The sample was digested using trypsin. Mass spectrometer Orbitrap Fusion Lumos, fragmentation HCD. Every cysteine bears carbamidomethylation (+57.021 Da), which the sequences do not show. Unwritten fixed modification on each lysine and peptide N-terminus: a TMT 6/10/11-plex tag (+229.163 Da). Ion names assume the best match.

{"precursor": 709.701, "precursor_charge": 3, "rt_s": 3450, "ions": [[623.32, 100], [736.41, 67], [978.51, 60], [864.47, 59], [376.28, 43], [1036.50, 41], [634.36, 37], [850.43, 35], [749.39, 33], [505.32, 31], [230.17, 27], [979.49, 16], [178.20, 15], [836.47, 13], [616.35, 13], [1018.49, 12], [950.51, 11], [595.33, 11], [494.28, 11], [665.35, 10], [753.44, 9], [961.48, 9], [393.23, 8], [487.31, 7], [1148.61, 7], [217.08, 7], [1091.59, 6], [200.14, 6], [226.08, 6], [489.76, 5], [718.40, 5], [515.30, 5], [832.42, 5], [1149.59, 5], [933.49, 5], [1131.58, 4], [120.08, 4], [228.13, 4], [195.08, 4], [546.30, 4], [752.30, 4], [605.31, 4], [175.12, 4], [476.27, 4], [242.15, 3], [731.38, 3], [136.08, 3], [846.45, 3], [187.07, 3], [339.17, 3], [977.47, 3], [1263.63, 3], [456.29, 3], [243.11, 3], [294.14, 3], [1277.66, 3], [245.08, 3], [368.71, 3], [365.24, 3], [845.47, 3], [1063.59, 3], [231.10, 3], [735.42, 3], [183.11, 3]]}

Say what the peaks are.
y1 at 376.28, y2 at 505.32, y3 at 634.36, y4 at 749.39, y5 at 850.43, y6 at 979.49, y7 at 1036.50, y8 at 1149.59, y9 at 1263.63, b1 at 393.23, b2 at 494.28, b3 at 623.32, b4 at 736.41, b5 at 864.47, b6 at 978.51, b7 at 1091.59, b8 at 1148.61, b9 at 1277.66, y2-H2O at 487.31, y3-H2O at 616.35, y4-H2O at 731.38, y5-H2O at 832.42, y7-H2O at 1018.49, b2-H2O at 476.27, b3-H2O at 605.31, b4-H2O at 718.40, b5-H2O at 846.45, b6-NH3 at 961.48, b8-NH3 at 1131.58, a1 at 365.24, a3 at 595.33, a5 at 836.47, a6 at 950.51, a7 at 1063.59, int. GE at 187.07, int. NL-CO at 200.14, int. TD at 217.08, int. NL at 228.13, int. TE at 231.10, int. LQ at 242.15, int. QN at 243.11, int. DE at 245.08, imm(Y) at 136.08, cleaved tag at 230.17

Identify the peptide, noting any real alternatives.
YTELQNLGETDEEK (firm, 99%)